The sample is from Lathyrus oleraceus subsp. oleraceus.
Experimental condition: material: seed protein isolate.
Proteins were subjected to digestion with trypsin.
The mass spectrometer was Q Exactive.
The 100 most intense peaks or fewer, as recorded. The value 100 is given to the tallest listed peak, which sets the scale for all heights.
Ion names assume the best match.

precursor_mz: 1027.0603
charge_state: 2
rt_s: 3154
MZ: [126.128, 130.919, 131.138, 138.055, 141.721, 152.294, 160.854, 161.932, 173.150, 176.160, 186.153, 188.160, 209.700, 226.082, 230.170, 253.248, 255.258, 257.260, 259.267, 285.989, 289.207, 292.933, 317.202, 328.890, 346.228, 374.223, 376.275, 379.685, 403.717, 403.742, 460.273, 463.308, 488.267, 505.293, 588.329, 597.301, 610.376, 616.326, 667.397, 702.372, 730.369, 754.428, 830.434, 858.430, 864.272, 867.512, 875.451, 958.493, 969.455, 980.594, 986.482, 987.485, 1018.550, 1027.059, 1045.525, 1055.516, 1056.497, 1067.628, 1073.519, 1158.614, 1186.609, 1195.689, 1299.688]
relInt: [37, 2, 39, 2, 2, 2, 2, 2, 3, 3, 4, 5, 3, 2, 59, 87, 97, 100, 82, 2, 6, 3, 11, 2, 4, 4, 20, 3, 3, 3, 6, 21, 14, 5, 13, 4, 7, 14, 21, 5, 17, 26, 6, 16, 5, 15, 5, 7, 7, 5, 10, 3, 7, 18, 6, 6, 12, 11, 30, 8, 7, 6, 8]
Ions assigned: 126.128 (reporter ion), 131.138 (reporter ion), 230.170 (intact tag), 289.207 (a1+), 317.202 (b1+), 346.228 (a2+), 374.223 (b2+), 376.275 (y1+), 460.273 (a3+), 463.308 (y2+), 488.267 (b3+), 588.329 (a4+), 610.376 (y3+), 616.326 (b4+), 667.397 (y4+), 702.372 (a5+), 730.369 (b5+), 754.428 (y5+), 830.434 (a6+), 858.430 (b6+), 867.512 (y6+), 958.493 (a7+), 969.455 (b7-NH3+), 980.594 (y7+), 986.482 (b7+), 987.485 (b7+ 13C), 1018.550 (parent-NH3++), 1027.059 (parent++), 1045.525 (a8+), 1055.516 (b8-H2O+), 1056.497 (b8-NH3+), 1067.628 (y8+), 1073.519 (b8+), 1158.614 (a9+), 1186.609 (b9+), 1195.689 (y9+), 1299.688 (b10+)
Proposed peptide: (tmt)-SGNQNQQSILSGFSK(tmt), probability 0.99
Chemical formula: C82[13C]8H147N23[15N]2O29; Precursor error: +2.7 ppm; Share of listed intensity explained: 54%; Backbone bonds with an ion: 14 of 14; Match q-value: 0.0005